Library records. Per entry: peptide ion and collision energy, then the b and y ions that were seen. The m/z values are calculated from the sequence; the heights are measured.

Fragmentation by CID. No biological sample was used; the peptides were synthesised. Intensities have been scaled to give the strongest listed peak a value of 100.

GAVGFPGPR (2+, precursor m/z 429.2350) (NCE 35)
129.0659	1	b2
175.1190	4	y1
213.6266	1	y4(2+)
228.1343	24	b3
272.1717	3	y2
285.1557	17	b4
315.6715	2	y6(2+)
329.1932	7	y3
365.2057	100	y7(2+)
400.7243	4	y8(2+)
426.2459	20	y4
529.2769	5	b6
573.3143	25	y5
586.2984	2	b7
630.3358	82	y6
729.4042	9	y7

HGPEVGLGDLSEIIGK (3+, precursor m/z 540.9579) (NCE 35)
204.1343	20	y2
289.1401	3	b6(2+)
317.2183	12	y3
345.6821	16	b7(2+)
374.1928	7	b8(2+)
380.2342	3	y7(2+)
421.1830	2	b4
430.3024	6	y4
431.7063	8	b9(2+)
437.7477	3	y8(2+)
466.2584	11	y9(2+)
488.2484	27	b10(2+)
520.2514	4	b5
522.8004	8	y10(2+)
531.7643	22	b11(2+)
551.3112	1	y11(2+)
559.3450	13	y5
577.2729	15	b6
596.2856	5	b12(2+)
646.3770	34	y6
652.8277	32	b13(2+)
690.3569	8	b7
709.3698	100	b14(2+)
737.8804	10	b15(2+)
747.3784	3	b8
759.4611	7	y7
862.4053	15	b9
874.4880	6	y8
931.5095	11	y9
1191.5641	1	b12
1304.6481	1	b13

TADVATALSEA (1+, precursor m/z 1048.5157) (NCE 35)
458.2245	4	b5
559.2722	6	b6
591.2985	8	y6
630.3093	24	b7
662.3356	4	y7
743.3934	100	b8
761.4039	2	y8
830.4254	40	b9
876.4309	2	y9
959.4680	88	b10

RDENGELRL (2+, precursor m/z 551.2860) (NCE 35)
272.1353	12	b2
288.2030	24	y2
401.2871	88	y3
485.7387	26	b8(2+)
515.2208	5	b4
572.2423	5	b5
587.3511	2	y5
701.3940	100	y6
814.3690	10	b7
830.4366	10	y7
945.4636	5	y8

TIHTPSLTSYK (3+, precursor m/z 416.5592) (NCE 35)
215.1390	9	b2
249.6316	21	y4(2+)
306.1736	14	y5(2+)
310.1761	16	y2
319.1689	12	b6(2+)
352.1979	4	b3
375.7109	27	b7(2+)
397.2082	34	y3
398.2160	30	y7(2+)
426.2347	5	b8(2+)
448.7398	4	y8(2+)
453.2456	5	b4
498.2558	100	y4
517.2693	29	y9(2+)
573.8113	4	y10(2+)
611.3399	20	y5
637.3304	20	b6
698.3719	4	y6
750.4145	7	b7

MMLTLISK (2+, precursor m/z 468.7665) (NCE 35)
234.1448	3	y2
263.0883	30	b2
347.2289	3	y3
376.1723	8	b3
460.3130	11	y4
561.3607	19	y5
590.3041	1	b5
674.4447	100	y6
703.3881	2	b6
805.4852	26	y7

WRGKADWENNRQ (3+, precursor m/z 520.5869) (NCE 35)
300.1743	8	b5(2+)
303.1775	8	y2
343.1877	16	b2
357.6877	84	b6(2+)
400.2092	6	b3
417.2205	33	y3
423.6963	20	y6(2+)
450.7274	22	b7(2+)
481.2097	4	y7(2+)
528.3041	12	b4
531.2634	100	y4
572.2701	8	b9(2+)
580.7758	8	y9(2+)
599.3412	12	b5
609.2865	10	y10(2+)
629.2916	4	b10(2+)
660.3060	67	y5
687.3371	4	y11(2+)
707.3422	16	b11(2+)
714.3682	53	b6
846.3853	51	y6
900.4475	4	b7
961.4122	4	y7

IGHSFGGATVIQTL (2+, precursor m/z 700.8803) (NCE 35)
233.1496	11	y2
308.1717	3	b3
361.2082	17	y3
395.2037	5	b4
464.2378	12	b10(2+)
474.2922	12	y4
520.7798	16	b11(2+)
542.2722	9	b5
573.3607	5	y5
584.8091	50	b12(2+)
599.2936	8	b6
615.8275	2	y12(2+)
635.3329	56	b13(2+)
644.3383	12	y13(2+)
656.3151	9	b7
674.4083	17	y6
727.3522	20	b8
802.4669	3	y8
828.3999	19	b9
859.4883	5	y9
927.4683	97	b10
1006.5568	3	y10
1040.5524	100	b11
1093.5887	3	y11
1168.6110	45	b12

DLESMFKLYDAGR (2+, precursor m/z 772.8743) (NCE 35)
229.1183	4	b2
303.1775	89	y3
347.6796	1	y6(2+)
358.1609	5	b3
411.7271	2	y7(2+)
418.2045	19	y4
445.1929	10	b4
485.2613	5	y8(2+)
550.7815	6	y9(2+)
564.2757	3	b9(2+)
576.2334	11	b5
581.2678	64	y5
594.2975	85	y10(2+)
658.8188	51	y11(2+)
685.8185	2	b12(2+)
694.3519	100	y6
715.3608	92	y12(2+)
723.3018	19	b6
822.4468	77	y7
851.3968	4	b7
964.4808	37	b8
969.5153	98	y8
1100.5558	26	y9
1127.5442	20	b9
1187.5878	31	y10
1242.5710	96	b10
1313.6083	3	b11
1316.6304	9	y11
1370.6296	3	b12

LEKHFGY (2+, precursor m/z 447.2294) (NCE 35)
182.0812	42	y1
239.1026	17	y2
243.1339	27	b2
326.1661	13	y5(2+)
328.1818	4	b5(2+)
356.6925	24	b6(2+)
371.2289	2	b3
386.1711	17	y3
390.6874	14	y6(2+)
508.2878	7	b4
523.2300	17	y4
651.3250	100	y5
655.3562	21	b5
712.3777	28	b6
780.3675	24	y6

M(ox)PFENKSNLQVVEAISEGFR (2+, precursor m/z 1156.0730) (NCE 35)
379.2088	22	y3
595.2834	56	y5
708.3675	22	y6
763.3444	22	b6
779.4046	67	y7
895.9734	33	y16(2+)
908.4472	78	y8
960.4947	44	y17(2+)
995.4830	22	b18(2+)
1007.5156	100	y9
1034.0289	89	y18(2+)
1077.5034	33	b9
1082.5553	22	y19(2+)
1106.5841	78	y10
1234.6426	56	y11
1304.6304	11	b11
1347.7267	33	y12
1461.7697	33	y13
1532.7413	22	b13
1548.8016	100	y14
1676.8966	22	y15
1716.8625	22	b15
1790.9396	22	y16
1919.9822	22	y17

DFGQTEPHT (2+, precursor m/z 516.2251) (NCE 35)
242.1135	2	y4(2+)
257.1244	3	y2
263.1026	31	b2
320.1241	8	b3
354.1772	34	y3
356.6667	6	y6(2+)
385.1774	6	y7(2+)
448.1827	35	b4
456.6960	55	b8(2+)
458.7116	14	y8(2+)
483.2198	37	y4
549.2303	14	b5
584.2675	68	y5
678.2729	23	b6
712.3260	9	y6
769.3475	100	y7
775.3257	5	b7
912.3846	8	b8

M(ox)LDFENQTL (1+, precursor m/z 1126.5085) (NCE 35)
376.1537	6	b3
475.2511	5	y4
523.2221	10	b4
604.2937	7	y5
652.2647	35	b5
751.3621	16	y6
766.3076	31	b6
866.3890	13	y7
894.3662	100	b7
979.4731	3	y8
995.4139	100	b8